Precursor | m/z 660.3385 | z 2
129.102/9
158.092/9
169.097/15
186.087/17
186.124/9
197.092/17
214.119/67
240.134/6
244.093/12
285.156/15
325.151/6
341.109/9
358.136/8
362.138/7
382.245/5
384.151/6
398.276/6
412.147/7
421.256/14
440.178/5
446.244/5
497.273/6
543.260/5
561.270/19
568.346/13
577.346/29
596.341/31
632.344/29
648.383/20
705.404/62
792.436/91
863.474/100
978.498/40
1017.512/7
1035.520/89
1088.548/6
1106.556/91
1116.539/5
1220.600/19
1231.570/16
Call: VNAGDASGAGVRVF, 0.99
Modified residues: none; Calculated mass: 1318.6630 Da; Cleavages seen: 10 of 13; From protein: Mitochondrial Ribosomal Protein, Small (mrps-30, O61818); Protein positions: 76-89; Observed mass: 1318.662 Da; Residues whose order the peaks leave open: G10-V11, R12-F14
Matched peaks: 421.256 = y3; 577.346 = y5; 648.383 = y6; 705.404 = y7; 792.436 = y8; 863.474 = y9; 978.498 = y10; 1035.520 = y11; 1106.556 = y12; 1220.600 = y13; 214.119 = b2; 285.156 = b3; 1017.512 = y11-H2O; 1088.548 = y12-H2O; 197.092 = b2-NH3; 325.151 = b4-NH3; 440.178 = b5-NH3; 186.124 = a2; 158.092 = int NA-CO; 186.087 = int NA; 244.093 = int AGD; 358.136 = int NAGD

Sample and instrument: The sample was obtained from Caenorhabditis elegans. Sample details: strain: syp-4::ha(ie29); gfp::cosa-1(meIs8); genotype: HA-tagged SYP-4, GFP-tagged COSA-1; material: meiotic nuclei from germline; time: young adult (48 hours after L1); medium: peptone-enriched nematode growth medium with E. coli OP50; treatment: bait: anti-HA antibody (SYP-4::HA); extract: anti-HA immunoprecipitation, in-gel digestion. The digestion used chymotrypsin.